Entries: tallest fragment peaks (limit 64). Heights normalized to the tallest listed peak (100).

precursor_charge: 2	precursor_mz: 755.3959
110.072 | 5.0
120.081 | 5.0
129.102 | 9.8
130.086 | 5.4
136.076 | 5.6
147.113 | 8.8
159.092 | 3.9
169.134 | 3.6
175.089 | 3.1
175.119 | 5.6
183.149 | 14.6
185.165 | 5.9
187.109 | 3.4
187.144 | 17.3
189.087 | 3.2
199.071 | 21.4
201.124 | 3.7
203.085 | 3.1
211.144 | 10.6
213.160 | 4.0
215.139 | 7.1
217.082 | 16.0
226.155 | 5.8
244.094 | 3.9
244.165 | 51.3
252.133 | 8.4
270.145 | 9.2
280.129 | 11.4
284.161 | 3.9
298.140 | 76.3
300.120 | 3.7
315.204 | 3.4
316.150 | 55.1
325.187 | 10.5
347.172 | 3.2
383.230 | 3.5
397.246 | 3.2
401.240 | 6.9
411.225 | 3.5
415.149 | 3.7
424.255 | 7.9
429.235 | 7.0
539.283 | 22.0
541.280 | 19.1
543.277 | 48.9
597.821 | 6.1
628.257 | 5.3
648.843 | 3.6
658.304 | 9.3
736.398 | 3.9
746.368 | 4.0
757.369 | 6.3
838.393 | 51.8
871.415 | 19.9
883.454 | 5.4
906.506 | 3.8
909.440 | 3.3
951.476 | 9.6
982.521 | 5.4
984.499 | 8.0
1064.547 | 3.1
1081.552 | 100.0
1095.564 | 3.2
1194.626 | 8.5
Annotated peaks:
ion	m/z
y1-18	129.102
y1-17	130.086
y1	147.113
int LP-28	183.149
int VL-28	185.165
int SV	187.109
a2	189.087
b2-18	199.071
int LP	211.144
int VL	213.160
b2	217.082
y2-18	226.155
y2	244.165
b3-18	298.140
int DP[Oxidation]A	300.120
b3	316.150
int PIN	325.187
int SVLP	397.246
a4	401.240
b4-18	411.225
int DP[Oxidation]AD	415.149
int PINV	424.255
b4	429.235
int PINVD	539.283
y10(2+)	541.280
y5	543.277
y11(2+)	597.821
y6	658.304
y7	757.369
y8	871.415
y9	984.499
y10	1081.552
y11	1194.626
Candidate sequences:
#1 ESVLPINVDP[Oxidation]ADPK - 0.70
Neutral mass: 1508.777 Da

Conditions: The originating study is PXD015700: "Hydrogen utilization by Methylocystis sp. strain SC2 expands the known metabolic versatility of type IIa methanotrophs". Sample organism: Methylocystis hydrogenophila. Sample conditions: strain: SC2; material: cells. Enzymatic digestion was performed using trypsin. The mass spectrometer used for acquisition was Q Exactive.